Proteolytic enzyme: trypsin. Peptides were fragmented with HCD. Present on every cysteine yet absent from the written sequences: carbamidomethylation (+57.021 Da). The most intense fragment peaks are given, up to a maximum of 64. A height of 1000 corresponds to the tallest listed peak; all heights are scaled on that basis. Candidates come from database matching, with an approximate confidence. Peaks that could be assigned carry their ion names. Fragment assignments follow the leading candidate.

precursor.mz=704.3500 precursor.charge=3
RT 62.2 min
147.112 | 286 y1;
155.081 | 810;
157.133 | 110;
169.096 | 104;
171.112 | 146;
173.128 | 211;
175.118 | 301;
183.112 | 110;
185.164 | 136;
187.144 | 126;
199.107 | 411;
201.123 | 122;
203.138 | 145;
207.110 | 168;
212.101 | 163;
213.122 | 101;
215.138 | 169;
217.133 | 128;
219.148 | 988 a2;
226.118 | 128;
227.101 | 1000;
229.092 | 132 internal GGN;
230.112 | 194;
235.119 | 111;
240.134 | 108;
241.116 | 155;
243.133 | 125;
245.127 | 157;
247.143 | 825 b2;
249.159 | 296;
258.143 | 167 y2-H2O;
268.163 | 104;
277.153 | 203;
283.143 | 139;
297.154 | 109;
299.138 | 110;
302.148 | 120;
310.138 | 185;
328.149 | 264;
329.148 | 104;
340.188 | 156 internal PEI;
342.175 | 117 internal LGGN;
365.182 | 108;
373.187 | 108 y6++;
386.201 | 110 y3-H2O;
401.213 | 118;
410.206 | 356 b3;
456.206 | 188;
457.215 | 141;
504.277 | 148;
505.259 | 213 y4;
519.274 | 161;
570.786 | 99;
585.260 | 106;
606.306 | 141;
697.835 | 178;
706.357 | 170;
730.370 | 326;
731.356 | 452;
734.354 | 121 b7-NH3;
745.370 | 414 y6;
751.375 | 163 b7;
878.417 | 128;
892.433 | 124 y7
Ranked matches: {"VFYLGGNPEIEFPE[+14.0157]TQEK": "30%"}